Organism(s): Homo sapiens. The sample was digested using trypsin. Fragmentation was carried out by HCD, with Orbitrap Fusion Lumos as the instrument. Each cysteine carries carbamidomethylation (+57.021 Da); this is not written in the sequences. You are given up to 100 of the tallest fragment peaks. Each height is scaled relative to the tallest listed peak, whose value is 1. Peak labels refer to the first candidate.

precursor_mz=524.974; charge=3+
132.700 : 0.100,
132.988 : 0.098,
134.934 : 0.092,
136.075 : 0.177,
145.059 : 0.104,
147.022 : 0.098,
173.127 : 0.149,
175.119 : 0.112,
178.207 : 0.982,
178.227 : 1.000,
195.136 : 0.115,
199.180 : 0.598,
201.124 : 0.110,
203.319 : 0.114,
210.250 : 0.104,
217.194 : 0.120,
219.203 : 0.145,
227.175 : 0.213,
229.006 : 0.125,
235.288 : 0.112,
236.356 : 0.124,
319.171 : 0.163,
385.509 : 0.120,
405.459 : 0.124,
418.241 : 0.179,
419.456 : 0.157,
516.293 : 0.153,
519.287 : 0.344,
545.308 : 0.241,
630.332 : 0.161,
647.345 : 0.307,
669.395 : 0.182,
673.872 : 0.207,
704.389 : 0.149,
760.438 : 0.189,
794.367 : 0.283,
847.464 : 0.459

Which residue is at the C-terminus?
Arginine (R).

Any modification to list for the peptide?
Yes. Present: a diglycine remnant of ubiquitin on K6.

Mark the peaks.
- y1, 175.119
- y3, 319.171
- y4, 418.241
- y5, 519.287
- y6, 647.345
- y7, 760.438
- y8, 847.464
- y9^2, 545.308
- y12^2, 673.872
- b2, 227.175
- a2, 199.180

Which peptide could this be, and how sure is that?
ILSGLK(gg)SLQTVSGR
Probability correct: 0.99

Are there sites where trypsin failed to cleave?
Missed sites: 0.

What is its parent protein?
Apoptosis inhibitor 5 (API5, Q9BZZ5), residues 197 to 210.